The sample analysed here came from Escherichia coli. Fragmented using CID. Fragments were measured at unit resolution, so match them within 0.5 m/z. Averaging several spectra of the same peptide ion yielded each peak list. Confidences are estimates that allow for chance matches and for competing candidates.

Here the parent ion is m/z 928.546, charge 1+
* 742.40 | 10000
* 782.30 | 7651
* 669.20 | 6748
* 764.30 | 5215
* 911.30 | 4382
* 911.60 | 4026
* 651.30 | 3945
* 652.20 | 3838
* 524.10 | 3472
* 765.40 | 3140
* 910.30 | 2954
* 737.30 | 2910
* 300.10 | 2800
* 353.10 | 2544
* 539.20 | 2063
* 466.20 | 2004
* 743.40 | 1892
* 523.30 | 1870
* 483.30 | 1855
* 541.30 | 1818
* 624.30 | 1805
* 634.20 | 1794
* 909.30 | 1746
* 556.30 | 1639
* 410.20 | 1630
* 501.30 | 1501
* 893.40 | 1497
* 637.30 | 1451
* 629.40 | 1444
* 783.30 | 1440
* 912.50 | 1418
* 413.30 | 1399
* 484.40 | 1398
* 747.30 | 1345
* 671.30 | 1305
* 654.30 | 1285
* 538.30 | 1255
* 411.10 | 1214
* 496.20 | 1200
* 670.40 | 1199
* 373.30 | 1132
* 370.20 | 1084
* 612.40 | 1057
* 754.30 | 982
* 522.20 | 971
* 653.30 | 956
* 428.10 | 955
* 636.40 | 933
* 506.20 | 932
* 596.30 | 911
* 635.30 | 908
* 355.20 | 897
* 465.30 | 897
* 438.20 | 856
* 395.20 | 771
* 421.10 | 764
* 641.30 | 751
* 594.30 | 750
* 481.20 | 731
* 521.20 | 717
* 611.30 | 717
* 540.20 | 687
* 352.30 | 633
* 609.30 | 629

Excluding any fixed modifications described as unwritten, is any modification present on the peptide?
No modifications to list.

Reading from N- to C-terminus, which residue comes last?
Lysine (K)

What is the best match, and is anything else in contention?
GELQQLIK [very high]

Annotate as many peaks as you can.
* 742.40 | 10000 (y6)
* 782.30 | 7651 (b7)
* 669.20 | 6748 (b6)
* 764.30 | 5215 (b7-H2O)
* 911.30 | 4382 (n/a)
* 911.60 | 4026 (n/a)
* 651.30 | 3945 (b6-H2O)
* 652.20 | 3838 (n/a)
* 524.10 | 3472 (n/a)
* 765.40 | 3140 (b7-H2O 13C)
* 910.30 | 2954 (n/a)
* 737.30 | 2910 (n/a)
* 300.10 | 2800 (b3)
* 353.10 | 2544 (n/a)
* 539.20 | 2063 (n/a)
* 466.20 | 2004 (n/a)
* 743.40 | 1892 (y6 13C)
* 523.30 | 1870 (n/a)
* 483.30 | 1855 (n/a)
* 541.30 | 1818 (n/a)
* 624.30 | 1805 (n/a)
* 634.20 | 1794 (n/a)
* 909.30 | 1746 (n/a)
* 556.30 | 1639 (b5)
* 410.20 | 1630 (b4-H2O)
* 501.30 | 1501 (y4)
* 893.40 | 1497 (n/a)
* 637.30 | 1451 (n/a)
* 629.40 | 1444 (y5)
* 783.30 | 1440 (b7 13C)
* 912.50 | 1418 (n/a)
* 413.30 | 1399 (n/a)
* 484.40 | 1398 (n/a)
* 747.30 | 1345 (n/a)
* 671.30 | 1305 (n/a)
* 654.30 | 1285 (n/a)
* 538.30 | 1255 (b5-H2O)
* 411.10 | 1214 (n/a)
* 496.20 | 1200 (n/a)
* 670.40 | 1199 (n/a)
* 373.30 | 1132 (y3)
* 370.20 | 1084 (n/a)
* 612.40 | 1057 (n/a)
* 754.30 | 982 (a7)
* 522.20 | 971 (n/a)
* 653.30 | 956 (n/a)
* 428.10 | 955 (b4)
* 636.40 | 933 (n/a)
* 506.20 | 932 (n/a)
* 596.30 | 911 (n/a)
* 635.30 | 908 (n/a)
* 355.20 | 897 (y3-H2O)
* 465.30 | 897 (n/a)
* 438.20 | 856 (n/a)
* 395.20 | 771 (n/a)
* 421.10 | 764 (n/a)
* 641.30 | 751 (n/a)
* 594.30 | 750 (n/a)
* 481.20 | 731 (n/a)
* 521.20 | 717 (n/a)
* 611.30 | 717 (n/a)
* 540.20 | 687 (n/a)
* 352.30 | 633 (n/a)
* 609.30 | 629 (n/a)

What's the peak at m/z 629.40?
Ion: y5. m/z: 629.40. Corresponds to the last 5 residues (QQLIK), charge 1+.